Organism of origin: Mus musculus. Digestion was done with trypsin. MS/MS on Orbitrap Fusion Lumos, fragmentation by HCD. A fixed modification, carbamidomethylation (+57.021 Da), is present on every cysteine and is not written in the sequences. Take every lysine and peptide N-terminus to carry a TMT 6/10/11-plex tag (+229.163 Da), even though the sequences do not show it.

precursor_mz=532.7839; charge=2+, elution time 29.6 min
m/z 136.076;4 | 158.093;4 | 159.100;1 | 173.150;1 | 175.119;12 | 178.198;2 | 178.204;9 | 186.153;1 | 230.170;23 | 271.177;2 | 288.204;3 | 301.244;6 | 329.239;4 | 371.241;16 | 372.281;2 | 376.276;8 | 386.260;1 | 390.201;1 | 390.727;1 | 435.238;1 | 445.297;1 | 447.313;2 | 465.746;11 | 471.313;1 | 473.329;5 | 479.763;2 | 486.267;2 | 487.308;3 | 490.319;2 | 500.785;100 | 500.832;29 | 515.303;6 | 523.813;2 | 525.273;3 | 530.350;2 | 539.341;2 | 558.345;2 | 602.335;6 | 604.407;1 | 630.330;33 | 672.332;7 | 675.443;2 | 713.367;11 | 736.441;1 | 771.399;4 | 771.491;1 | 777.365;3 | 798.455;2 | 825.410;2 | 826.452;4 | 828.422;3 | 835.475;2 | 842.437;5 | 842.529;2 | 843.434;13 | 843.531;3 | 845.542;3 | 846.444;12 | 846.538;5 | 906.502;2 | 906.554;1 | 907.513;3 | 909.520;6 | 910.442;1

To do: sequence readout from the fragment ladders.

The precursor ion (m/z 532.7839, charge 2+) has a neutral mass of 1063.553 Da.

y series, reading in from the C-terminus, initial value water plus a proton (19.018):
y1 175.119: +156.101 = R
y2 288.204: +113.085 = L/I
y3 435.238: +147.034 = M(+15.99)
MH+ exceeds the last y ion by 629.32, corresponding to a gap (residues unknown)

b ladder from the N-terminus, baseline proton = 1.007:
b1 329.239: +328.232 = V with the terminal +229.16
b2 386.260: +57.021 = G
b3 515.303: +129.043 = E
b4 630.330: +115.027 = D
b5 777.365: +147.035 = M(+15.99)
(MH+ - H2O) less the final b ion: 269.18 = a gap that may be L/I + R (this step gives no order)

The match is the peptide VGEDM(ox)LR. Its calculated mass is 1063.553 Da. These steps cannot tell L from I.

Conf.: 0.99
Fragment ions:
500.785 → precursor-CH4SO++
630.330 → b4
230.170 → intact tag
371.241 → y3-CH4SO
175.119 → y1
713.367 → b5-CH4SO
672.332 → y6-CH4SO
602.335 → a4
301.244 → a1
515.303 → b3
329.239 → b1
826.452 → b6-CH4SO
158.093 → y1-NH3
777.365 → b5
487.308 → a3
288.204 → y2
486.267 → y4-CH4SO
271.177 → y2-NH3
386.260 → b2
435.238 → y3